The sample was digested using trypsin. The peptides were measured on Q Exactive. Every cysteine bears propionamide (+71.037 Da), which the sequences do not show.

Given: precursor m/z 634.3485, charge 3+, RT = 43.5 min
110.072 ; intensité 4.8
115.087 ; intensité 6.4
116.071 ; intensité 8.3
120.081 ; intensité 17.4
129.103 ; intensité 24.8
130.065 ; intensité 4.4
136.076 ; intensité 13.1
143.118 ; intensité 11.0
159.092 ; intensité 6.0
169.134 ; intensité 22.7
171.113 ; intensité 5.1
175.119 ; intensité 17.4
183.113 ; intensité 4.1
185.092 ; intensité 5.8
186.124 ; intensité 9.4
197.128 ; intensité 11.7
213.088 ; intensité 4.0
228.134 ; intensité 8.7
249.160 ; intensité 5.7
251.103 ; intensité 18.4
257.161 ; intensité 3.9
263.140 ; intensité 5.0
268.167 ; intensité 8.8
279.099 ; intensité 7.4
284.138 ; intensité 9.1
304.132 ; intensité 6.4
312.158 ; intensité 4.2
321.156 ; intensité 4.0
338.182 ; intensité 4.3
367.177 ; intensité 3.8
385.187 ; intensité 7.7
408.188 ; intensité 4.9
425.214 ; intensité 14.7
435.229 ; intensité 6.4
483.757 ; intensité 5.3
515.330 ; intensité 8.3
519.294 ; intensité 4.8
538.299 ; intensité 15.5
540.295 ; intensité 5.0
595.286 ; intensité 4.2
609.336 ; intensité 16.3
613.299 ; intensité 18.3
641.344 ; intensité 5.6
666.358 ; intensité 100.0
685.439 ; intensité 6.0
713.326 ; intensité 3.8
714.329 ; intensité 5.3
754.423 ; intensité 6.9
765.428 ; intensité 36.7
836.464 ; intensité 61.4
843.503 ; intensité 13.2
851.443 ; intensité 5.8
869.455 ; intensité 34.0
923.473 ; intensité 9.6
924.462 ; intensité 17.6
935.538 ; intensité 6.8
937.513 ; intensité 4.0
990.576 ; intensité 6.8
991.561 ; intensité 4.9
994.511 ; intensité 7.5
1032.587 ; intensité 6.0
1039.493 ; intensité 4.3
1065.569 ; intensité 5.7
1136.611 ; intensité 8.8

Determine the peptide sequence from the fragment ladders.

The precursor at m/z 634.3485, charge 3+, has a neutral mass of 1900.024 Da.

y series, read from the C-terminus, beginning at water plus a proton (19.018):
y1 175.119: +156.101 = R
y2 338.182: +163.063 = Y
y3 425.214: +87.032 = S
y4 538.299: +113.085 = L/I
y5 609.336: +71.037 = A
y6 666.358: +57.022 = G
y7 765.428: +99.070 = V
y8 836.464: +71.036 = A
y9 935.538: +99.074 = V
y10 1032.587: +97.049 = P
Remaining mass between the last y ion and MH+: 868.44 = a gap, left open

The b series is read from the N-terminus and starts from a proton (1.007):
b? 257.161: +256.154 = maybe K + Q; order not shown
b? 540.295: +283.134 = maybe P + W; order not shown
b? 641.344: +101.049 = T
b? 754.423: +113.079 = L/I
b? 869.455: +115.032 = D
b? 1065.569: +196.114 = maybe P + V; order not shown
b? 1136.611: +71.042 = A

Together the steps give [256.154][283.134]TLDPVAVGALSYR, with each open stretch written as its mass. Each L may be isoleucine.

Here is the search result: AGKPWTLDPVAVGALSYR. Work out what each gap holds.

Gap 256.154 -> AGK (256.154)
Gap 283.134 -> PW (283.132)
Peptide mass: 1900.021 Da (calculated).

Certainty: 99%
Assigned peaks: 175.119 = y1; 338.182 = y2; 425.214 = y3; 538.299 = y4; 609.336 = y5; 666.358 = y6; 765.428 = y7; 836.464 = y8; 935.538 = y9; 1032.587 = y10; 257.161 = b3; 540.295 = b5; 641.344 = b6; 754.423 = b7; 869.455 = b8; 435.229 = b8 2+; 483.757 = b9 2+; 1065.569 = b10; 1136.611 = b11; 321.156 = y2-NH3; 408.188 = y3-NH3; 851.443 = b8-H2O; 143.118 = internal VA-CO; 169.134 = internal PV-CO; 171.113 = internal VA; 185.092 = internal DP-CO; 186.124 = internal GK; 197.128 = internal PV; 213.088 = internal DP; 228.134 = internal AVG; 251.103 = internal SY; 268.167 = internal PVA; 284.138 = internal PW; 312.158 = internal DPV; 367.177 = internal PWT-H2O; 385.187 = internal PWT; 613.299 = internal PWTLD; 136.076 = immonium Y; 159.092 = immonium W
Another precursor seems to contribute: DYFGTGLGIAVR (2+), giving 279.099 = b2; 515.330 = y5; 685.439 = y7; 843.503 = y9; 990.576 = y10